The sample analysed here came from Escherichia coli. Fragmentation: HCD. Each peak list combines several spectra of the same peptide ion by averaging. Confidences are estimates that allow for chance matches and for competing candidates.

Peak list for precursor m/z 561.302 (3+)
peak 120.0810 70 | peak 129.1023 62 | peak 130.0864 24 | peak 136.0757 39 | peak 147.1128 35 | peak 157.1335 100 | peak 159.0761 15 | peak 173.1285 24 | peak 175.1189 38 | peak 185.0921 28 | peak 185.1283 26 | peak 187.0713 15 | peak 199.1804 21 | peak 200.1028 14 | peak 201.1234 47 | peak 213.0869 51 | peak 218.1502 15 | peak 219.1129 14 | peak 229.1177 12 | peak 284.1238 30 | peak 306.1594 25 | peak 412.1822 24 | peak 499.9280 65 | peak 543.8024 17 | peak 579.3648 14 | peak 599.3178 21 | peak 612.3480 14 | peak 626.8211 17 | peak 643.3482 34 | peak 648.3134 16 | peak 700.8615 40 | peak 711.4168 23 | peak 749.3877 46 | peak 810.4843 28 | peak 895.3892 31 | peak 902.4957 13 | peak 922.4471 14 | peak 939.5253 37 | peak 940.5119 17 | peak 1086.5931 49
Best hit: ALPDAQFEVVHS(cam)LAK - confident
Modifications: carbamidomethylation on S12
Elemental formula: C76H120N20O23
From protein: Aspartate--ammonia ligase (asnA, P00963)
Taxon: Escherichia coli
Order taken from the database: A1-L2, A5-Q6, H11-L13
What each peak is: 157.13 [a2] | 120.08 [immonium F] | 499.93 [y13^3+] | 129.10 [y1-H2O] | 213.09 [int. PD] | 1086.59 [y9] | 201.12 [y2-NH3] | 749.39 [y13^2+] | 700.86 [y12^2+] | 939.53 [y8] | 147.11 [y1] | 643.35 [y11^2+] | 284.12 [int. PDA] | 810.48 [y7] | 185.09 [int. PD-CO] | 185.13 [b2] | 130.09 [y1-NH3] | 412.18 [int. PDAQ] | 711.42 [y6] | 599.32 [y10-NH3^2+] | 543.80 [y9^2+] | 187.07 [int. DA] | 218.15 [y2] | 159.08 [int. DA-CO] | 612.35 [y5] | 200.10 [int. AQ] | 229.12 [int. EV]